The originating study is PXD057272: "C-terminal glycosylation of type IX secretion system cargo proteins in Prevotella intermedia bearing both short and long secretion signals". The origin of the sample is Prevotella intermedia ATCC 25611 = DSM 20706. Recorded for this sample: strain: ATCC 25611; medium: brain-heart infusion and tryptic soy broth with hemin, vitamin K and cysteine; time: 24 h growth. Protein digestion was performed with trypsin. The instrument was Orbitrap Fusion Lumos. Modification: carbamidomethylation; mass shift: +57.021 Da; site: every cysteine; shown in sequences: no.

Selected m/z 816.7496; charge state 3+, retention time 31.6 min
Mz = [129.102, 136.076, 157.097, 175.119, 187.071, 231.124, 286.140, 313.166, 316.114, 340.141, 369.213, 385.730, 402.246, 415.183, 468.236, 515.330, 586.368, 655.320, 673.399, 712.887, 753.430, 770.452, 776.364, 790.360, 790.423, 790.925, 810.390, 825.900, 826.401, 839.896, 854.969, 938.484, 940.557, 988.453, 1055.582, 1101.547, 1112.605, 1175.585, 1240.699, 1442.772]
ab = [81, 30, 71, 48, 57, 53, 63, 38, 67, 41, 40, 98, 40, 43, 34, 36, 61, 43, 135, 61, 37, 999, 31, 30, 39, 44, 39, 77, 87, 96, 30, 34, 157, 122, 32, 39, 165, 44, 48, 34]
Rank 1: VGEEYYKHW[+15.9949]KGDGIPSAIINR
Confidence: highly likely, 90%
Not ruled out: -
Precursor mass error: +1.5 ppm
Matched intensity: 84%
Bond coverage: 15 of 20
Interpreted peaks: y1 at 175.12, y3 at 402.25, y4 at 515.33, y5 at 586.37, y6 at 673.40, y7 at 770.45, y7^2+ at 385.73, y9 at 940.56, y10 at 1055.58, y11 at 1112.61, y12 at 1240.70, y13 at 1442.77, y14^2+ at 790.42, b2 at 157.10, b3 at 286.14, b4 at 415.18, b14^2+ at 839.90, y7-17 at 753.43, y13-18^2+ at 712.89, b8-18 at 988.45, a2 at 129.10, int. GE at 187.07, int. GEE at 316.11, int. HW[+15.9949] at 340.14, int. IPSA at 369.21, int. KHW[+15.9949] at 468.24, Imm-Y at 136.08, y14^2+ iso1 at 790.93